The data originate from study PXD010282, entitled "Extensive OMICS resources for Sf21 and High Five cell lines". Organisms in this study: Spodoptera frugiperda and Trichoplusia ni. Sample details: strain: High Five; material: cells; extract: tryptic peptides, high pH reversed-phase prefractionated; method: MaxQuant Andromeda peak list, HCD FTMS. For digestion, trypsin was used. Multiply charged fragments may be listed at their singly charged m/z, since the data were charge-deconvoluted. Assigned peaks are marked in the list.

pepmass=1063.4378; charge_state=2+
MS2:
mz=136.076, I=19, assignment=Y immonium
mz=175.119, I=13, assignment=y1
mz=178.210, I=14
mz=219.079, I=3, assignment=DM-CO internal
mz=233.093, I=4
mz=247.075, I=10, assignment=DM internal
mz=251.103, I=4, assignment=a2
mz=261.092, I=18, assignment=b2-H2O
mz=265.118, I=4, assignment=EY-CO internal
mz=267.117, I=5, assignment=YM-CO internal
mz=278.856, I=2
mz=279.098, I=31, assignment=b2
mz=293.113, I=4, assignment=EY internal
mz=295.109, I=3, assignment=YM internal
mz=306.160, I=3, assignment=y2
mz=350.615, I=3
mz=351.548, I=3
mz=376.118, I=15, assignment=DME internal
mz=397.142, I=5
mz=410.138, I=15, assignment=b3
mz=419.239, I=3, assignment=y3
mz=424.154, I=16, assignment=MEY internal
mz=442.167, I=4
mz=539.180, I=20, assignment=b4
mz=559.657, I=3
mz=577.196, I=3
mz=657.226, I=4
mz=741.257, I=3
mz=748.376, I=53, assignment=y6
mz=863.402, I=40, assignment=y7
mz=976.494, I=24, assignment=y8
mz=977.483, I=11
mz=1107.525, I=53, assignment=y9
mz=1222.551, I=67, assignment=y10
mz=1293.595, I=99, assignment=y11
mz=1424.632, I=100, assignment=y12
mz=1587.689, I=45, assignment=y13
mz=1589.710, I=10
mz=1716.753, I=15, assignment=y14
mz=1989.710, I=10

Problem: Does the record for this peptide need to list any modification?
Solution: No, none.

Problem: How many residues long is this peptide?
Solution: It has 17 residues.

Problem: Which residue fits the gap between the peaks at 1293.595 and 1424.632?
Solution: The gap is 131.037, which matches methionine (M), residue mass 131.040.

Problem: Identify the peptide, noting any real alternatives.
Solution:
  YDMEYMADMLDNTNLMR [very strong, 99%]